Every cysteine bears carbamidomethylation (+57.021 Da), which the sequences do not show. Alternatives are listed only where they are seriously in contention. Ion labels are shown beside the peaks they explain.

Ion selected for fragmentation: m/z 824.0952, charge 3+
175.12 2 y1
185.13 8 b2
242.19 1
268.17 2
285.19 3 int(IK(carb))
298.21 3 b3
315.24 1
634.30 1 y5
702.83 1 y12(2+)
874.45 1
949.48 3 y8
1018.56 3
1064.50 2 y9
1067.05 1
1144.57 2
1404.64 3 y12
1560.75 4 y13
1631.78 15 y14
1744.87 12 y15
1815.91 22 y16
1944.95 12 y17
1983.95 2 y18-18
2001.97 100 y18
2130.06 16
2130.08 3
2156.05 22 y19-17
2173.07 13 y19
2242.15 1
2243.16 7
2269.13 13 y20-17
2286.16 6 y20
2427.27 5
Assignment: AIIK(carb)GEAIARPQDDTTLQMAER
Est. probability: 90%
Mods: carbamylation on K4
Molecular formula: C103H176N32O36S
Calculated monoisotopic mass: 2469.2646 Da
Precursor error: -0.3 ppm
Explained intensity: 85%
Source protein: Exoribonuclease 2 (rnb, A0A7H8UG99)
Residues: 513-534
Protein's organism: Enterobacter cloacae
Residues whose order the peaks leave open: A1-I2, P11-D13, T15-L17, Q18-E21

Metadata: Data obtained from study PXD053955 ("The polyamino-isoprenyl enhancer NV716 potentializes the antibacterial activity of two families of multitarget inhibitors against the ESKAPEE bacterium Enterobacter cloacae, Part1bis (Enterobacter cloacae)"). The sample comes from Enterobacter cloacae. Recorded for this sample: strain: ATCC 23355; material: cell lysate; extract: streptavidin enrichment of click-labelled proteins. Peptides were produced with trypsin as the protease. MS used: Q Exactive Plus. The software merged each recognised isotope cluster into one peak at charge 1.